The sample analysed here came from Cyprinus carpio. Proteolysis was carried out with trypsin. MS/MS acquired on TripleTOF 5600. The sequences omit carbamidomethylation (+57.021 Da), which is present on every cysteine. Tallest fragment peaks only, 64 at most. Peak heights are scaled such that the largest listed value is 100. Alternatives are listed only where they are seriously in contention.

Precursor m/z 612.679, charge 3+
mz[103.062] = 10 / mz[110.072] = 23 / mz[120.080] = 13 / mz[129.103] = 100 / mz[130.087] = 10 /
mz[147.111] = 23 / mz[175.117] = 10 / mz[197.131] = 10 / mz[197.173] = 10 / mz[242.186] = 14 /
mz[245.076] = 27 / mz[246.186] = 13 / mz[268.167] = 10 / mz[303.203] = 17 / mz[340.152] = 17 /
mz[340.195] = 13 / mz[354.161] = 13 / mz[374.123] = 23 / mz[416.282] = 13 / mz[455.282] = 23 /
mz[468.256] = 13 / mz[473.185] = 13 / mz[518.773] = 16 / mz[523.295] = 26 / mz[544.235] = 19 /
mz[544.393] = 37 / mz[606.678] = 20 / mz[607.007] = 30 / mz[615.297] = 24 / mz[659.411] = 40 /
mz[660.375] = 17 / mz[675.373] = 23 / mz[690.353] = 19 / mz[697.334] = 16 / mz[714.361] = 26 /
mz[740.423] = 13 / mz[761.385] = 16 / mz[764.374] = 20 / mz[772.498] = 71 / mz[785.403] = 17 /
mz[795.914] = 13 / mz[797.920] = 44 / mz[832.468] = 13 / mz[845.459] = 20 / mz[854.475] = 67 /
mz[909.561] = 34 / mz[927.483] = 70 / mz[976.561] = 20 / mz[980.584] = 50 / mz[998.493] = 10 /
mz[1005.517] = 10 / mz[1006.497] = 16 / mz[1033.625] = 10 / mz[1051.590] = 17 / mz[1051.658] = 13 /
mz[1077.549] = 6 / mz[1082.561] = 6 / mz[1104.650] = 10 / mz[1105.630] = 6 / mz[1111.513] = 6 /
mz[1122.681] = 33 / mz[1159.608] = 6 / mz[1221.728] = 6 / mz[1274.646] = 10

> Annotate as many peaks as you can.
y(1) +K at 147.111, y(2) +V at 246.186, y(3) +G at 303.203, y(4) +L at 416.282, y(6) +DK at 659.411, y(7) +L at 772.498, y(8) +H at 909.561, y(8)^2 at 455.282, y(9) +A at 980.584, y(11) +AA at 1122.681, y(12) +V at 1221.728, y(14)^2 +EE at 740.423, y(15)^2 +D at 797.920, y(16)^2 +L at 854.475, b(2) +KL at 242.186, b(5) +DEE at 615.297, b(6) +V at 714.361, b(7) +A at 785.403, b(9) +AA at 927.483, b(15)^2 at 795.914, b(16)^2 +V at 845.459, y(1)-H2O at 129.103, y(1)-NH3 at 130.087, y(10)-H2O at 1033.625, y(11)-H2O at 1104.650, y(11)-NH3 at 1105.630, b(6)-NH3 at 697.334, b(11)-H2O at 1159.608, b(12)-H2O at 1274.646, parent-H2O^3 at 606.678, parent-NH3^3 at 607.007, int DE at 245.076, int DEEV at 473.185, immonium H at 110.072

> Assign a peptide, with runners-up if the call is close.
KLDEEVAAAHLDKLGVK - near certain

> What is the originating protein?
Adenosylhomocysteinase (A0A8C2B3U9), residues 625 to 641 (shared; other genes: 13).

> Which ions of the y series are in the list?
y1, y2, y3, y4, y6, y7, y8, y9, y11, y12, y14, y15 and y16.